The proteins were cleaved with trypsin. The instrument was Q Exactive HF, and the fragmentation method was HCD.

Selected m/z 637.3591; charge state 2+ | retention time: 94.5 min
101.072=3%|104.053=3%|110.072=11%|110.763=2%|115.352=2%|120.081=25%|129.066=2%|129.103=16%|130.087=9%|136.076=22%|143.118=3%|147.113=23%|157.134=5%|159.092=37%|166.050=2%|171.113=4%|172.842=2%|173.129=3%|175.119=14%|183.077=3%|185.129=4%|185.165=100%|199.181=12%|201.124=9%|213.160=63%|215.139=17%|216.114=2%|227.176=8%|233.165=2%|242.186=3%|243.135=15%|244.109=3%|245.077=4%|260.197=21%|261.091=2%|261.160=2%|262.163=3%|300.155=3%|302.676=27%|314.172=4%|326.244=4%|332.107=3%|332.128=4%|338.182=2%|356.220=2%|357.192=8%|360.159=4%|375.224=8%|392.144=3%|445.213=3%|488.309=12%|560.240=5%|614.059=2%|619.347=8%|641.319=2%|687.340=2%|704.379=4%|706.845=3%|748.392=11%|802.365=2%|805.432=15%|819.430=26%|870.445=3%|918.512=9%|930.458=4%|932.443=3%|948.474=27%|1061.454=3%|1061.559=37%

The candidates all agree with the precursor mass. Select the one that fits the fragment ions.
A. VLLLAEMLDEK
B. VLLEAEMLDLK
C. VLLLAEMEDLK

The answer is B. Matched b and y ions: 5 for A, 11 for B and 7 for C.

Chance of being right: 99%
Explained peaks: 104.053 is M immonium; 129.103 is y1-H2O+; 130.087 is y1-NH3+; 147.113 is y1+; 185.165 is a2+; 199.181 is internal LL-CO; 213.160 is b2+; 215.139 is internal LE-CO; 227.176 is internal LL; 242.186 is y2-H2O+; 243.135 is internal LE; 260.197 is y2+; 261.091 is internal EM; 314.172 is internal LEA; 326.244 is b3+; 332.128 is internal AEM; 356.220 is internal LLE; 360.159 is internal MLD; 375.224 is y3+; 445.213 is internal AEML; 488.309 is y4+; 619.347 is y5+; 748.392 is y6+; 819.430 is y7+; 930.458 is y8-H2O+; 948.474 is y8+; 1061.559 is y9+